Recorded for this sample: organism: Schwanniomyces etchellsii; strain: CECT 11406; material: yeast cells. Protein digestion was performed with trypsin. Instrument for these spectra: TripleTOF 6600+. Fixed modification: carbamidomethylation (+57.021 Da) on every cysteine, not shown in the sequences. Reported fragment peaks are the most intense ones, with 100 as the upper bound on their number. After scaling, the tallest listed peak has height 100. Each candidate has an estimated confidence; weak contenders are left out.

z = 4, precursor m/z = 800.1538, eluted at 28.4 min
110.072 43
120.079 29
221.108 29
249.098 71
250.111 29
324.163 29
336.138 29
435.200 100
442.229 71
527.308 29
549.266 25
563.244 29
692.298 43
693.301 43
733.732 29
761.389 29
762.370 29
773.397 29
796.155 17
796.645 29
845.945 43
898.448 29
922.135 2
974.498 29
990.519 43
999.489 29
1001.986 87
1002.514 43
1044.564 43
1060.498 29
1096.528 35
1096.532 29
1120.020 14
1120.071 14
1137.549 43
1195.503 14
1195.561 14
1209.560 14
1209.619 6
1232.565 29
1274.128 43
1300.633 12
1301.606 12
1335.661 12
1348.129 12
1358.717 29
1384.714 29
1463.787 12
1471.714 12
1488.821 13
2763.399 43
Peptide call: [Gln->pyro-Glu]-QHSVAGEPGIHVPTDPEALAAFSTVRDVDAK (confidence 0.60); alternatively another sequence or form (confidence 0.40)
Matched peaks:
- 990.519: y9
- 1463.787: y14
- 1120.071: y21++
- 2763.399: y27
- 249.098: b2 +[Gln->pyro-Glu]-QH
- 435.200: b4 +SV
- 692.298: b7 +AGE
- 1096.528: b11
- 110.072: Imm-H
- 120.079: Imm-F